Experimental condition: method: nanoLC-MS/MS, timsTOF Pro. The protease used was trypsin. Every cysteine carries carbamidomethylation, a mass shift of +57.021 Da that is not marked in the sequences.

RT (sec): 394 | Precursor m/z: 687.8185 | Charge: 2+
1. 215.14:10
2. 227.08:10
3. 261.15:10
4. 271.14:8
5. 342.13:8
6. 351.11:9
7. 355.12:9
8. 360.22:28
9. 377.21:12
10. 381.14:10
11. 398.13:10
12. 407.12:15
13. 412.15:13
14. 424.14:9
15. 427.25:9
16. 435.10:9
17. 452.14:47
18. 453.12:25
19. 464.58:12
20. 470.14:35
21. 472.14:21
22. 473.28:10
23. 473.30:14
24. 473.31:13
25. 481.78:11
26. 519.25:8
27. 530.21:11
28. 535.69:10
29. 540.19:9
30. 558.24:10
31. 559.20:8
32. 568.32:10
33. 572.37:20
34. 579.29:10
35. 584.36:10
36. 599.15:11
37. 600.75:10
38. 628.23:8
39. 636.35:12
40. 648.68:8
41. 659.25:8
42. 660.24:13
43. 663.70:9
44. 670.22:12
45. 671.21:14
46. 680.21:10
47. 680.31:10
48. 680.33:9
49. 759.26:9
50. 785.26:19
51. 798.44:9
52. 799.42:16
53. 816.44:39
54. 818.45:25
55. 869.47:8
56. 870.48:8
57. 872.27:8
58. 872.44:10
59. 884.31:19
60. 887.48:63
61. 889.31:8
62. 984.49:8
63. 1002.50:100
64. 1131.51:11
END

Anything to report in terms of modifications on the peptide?
No, there is none to report.

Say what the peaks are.
261.15 -> y2 +NK, 360.22 -> y3 +V, 473.30 -> y4 +I, 572.37 -> y5 +V, 816.44 -> y7 +ED, 887.48 -> y8 +A, 1002.50 -> y9 +D, 559.20 -> b5, 798.44 -> y7-H2O, 799.42 -> y7-NH3, 869.47 -> y8-H2O, 984.49 -> y9-H2O, 355.12 -> b3-H2O, 470.14 -> b4-H2O, 670.22 -> b6-H2O, 671.21 -> b6-NH3, 785.26 -> b7-H2O, 884.31 -> b8-H2O, 427.25 -> DVIV internal, 870.48 -> y8-H2O isotope

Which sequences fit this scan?
ENEDAEDVIVNK, probability 99%